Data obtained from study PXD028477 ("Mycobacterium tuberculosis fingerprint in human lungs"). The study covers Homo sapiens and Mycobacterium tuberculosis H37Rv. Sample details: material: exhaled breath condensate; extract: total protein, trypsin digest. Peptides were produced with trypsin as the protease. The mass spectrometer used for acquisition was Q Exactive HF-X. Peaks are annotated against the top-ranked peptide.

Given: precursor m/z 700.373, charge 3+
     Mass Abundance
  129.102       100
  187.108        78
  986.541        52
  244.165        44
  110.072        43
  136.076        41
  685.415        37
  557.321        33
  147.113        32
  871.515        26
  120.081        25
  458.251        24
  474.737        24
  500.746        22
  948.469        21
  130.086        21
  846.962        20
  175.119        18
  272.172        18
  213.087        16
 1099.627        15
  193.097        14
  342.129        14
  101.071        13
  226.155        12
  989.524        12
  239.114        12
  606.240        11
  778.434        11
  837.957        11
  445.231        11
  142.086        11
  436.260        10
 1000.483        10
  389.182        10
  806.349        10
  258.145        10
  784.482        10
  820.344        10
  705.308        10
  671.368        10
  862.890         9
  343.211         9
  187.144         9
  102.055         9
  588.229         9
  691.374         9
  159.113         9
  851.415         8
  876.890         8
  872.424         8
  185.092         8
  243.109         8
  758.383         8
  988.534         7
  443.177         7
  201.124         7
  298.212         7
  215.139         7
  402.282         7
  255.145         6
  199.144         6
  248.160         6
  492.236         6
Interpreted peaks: y1 +R at 175.119; y2 +P at 272.172; y3 +W at 458.251; y4 +V at 557.321; y5 +K at 685.415; y5^2 at 343.211; y6 +V at 784.482; y7 +S at 871.515; y7^2 at 436.260; y8 +D at 986.541; y9 +I at 1099.627; y11^2 +NQ at 671.368; y13^2 +TL at 778.434; y14^2 +H at 846.962; b6 at 758.383; b7 +N at 872.424; b8 +Q at 1000.483; b8^2 at 500.746; y2-NH3 at 255.145; y14-H2O^2 at 837.957; b3-H2O at 389.182; b8-NH3^2 at 492.236; a2 at 193.097; int SV-CO at 159.113; int SV at 187.108; int TL-CO at 187.144; int TL at 215.139; int HT at 239.114; int NQ at 243.109; immonium Q at 101.071; immonium H at 110.072; immonium Y at 136.076
Likeliest peptide: GYK(cm)HTLNQIDSVKVWPR
Confidence: 70%
Runners-up: anything else (30%)
Measured neutral mass: 2098.097 Da